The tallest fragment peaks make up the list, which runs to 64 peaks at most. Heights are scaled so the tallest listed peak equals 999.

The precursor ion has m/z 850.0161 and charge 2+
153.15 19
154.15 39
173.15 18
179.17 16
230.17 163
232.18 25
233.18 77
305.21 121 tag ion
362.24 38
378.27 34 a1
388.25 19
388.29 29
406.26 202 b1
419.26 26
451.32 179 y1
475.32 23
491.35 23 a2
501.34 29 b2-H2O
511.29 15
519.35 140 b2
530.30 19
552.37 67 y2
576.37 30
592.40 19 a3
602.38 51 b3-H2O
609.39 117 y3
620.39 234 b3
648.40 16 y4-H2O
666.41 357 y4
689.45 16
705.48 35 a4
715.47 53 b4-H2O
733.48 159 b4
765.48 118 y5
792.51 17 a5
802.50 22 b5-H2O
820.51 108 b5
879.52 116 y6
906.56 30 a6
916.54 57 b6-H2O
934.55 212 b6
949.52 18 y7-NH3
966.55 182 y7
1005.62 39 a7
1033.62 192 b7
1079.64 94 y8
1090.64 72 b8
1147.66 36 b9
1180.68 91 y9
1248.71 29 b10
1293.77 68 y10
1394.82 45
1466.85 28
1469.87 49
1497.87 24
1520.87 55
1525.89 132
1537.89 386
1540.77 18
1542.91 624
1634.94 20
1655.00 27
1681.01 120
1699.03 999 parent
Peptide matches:
* (tmtpro)-TLTLSNVGGTK(tmtpro) - 99%
Molecular formula: C62[13C]14H133N15[15N]4O23
Theoretical neutral mass: 1698.0173 Da
Mass error: +0.2 ppm
Matched intensity: 67%
Bonds covered: 10 of 10
Protein match: Titin (TTN, A0A9F5I8Y1)
Species: Python bivittatus

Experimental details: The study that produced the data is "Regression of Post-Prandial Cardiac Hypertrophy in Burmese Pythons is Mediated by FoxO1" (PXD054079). Origin (species): Python bivittatus. Sample conditions: material: heart ventricle tissue; mixed: pooled feeding timepoints (TMT multiplex). Enzymatic digestion was performed using trypsin. Run on Q Exactive HF-X. Multiply charged fragments may be listed at their singly charged m/z, since the data were charge-deconvoluted.